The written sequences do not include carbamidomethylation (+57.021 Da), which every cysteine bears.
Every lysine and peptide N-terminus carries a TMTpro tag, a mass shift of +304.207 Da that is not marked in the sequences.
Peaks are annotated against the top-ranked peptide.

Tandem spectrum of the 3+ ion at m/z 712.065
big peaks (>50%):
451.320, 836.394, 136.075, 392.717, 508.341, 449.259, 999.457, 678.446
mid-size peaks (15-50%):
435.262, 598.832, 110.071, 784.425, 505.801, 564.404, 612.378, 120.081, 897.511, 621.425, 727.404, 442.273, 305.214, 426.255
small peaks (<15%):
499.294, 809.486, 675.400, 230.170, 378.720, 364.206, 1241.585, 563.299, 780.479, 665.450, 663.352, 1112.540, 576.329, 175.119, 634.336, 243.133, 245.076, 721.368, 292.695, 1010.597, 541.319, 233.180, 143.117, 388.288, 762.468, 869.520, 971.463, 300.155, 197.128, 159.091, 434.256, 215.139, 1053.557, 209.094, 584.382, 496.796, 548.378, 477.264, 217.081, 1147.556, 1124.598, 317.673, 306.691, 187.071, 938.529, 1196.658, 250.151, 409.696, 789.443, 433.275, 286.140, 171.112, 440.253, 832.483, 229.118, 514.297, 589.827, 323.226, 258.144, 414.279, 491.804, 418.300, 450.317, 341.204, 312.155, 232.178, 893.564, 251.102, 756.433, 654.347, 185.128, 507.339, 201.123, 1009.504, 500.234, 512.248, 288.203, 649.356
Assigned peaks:
451.32: y1+
392.72: b5++
508.34: y2+
449.26: b6++
678.45: y4+
598.83: b9++
110.07: Imm-H
784.43: b5+
505.80: b7++
612.38: b3+
897.51: b6+
621.43: y3+
727.40: b4+
442.27: b1+
305.21: tag ion
499.29: b2+
809.49: y5+
364.21: b4++
663.35: b10++
245.08: DE internal
1010.60: b7+
541.32: b8++
143.12: GL-CO internal
869.52: a6+
300.16: LAD internal
1053.56: y7+
584.38: a3+
496.80: b7-H2O++
217.08: DE-CO internal
1124.60: y8+
306.69: b3++
187.07: AD internal
938.53: y6+
1196.66: b9+
250.15: b2++
286.14: GLN(deam) internal
171.11: GL internal
440.25: b6-H2O++
229.12: LN(deam) internal
589.83: b9-H2O++
414.28: a1+
756.43: a5+
654.35: b10-H2O++
185.13: LA internal
201.12: LN(deam)-CO internal
Peptide call: HGLN(deam)GILADEMGLGK, 0.99
Modified residues: deamidation on N4 | Elemental formula: C81[13C]14H158N20[15N]4O28S | Monoisotopic mass: 2133.1749 Da | Bonds covered: 14 of 14 | Protein match: SWI/SNF-related matrix-associated actin-dependent regulator of chromatin subfamily A containing DEAD/H box 1 (SMARCAD1, Q9H4L7) | Organism: Homo sapiens | Observed mass: 2133.173 Da | Order not shown by the fragments: none

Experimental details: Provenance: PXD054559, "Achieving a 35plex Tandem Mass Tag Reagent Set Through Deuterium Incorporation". Sample origin: Homo sapiens. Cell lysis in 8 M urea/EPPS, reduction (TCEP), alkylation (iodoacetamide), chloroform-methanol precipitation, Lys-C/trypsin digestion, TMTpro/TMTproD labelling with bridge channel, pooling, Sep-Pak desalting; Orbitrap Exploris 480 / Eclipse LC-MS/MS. Sample conditions: material: cells. The peptides result from digestion with trypsin. Fragmentation | HCD.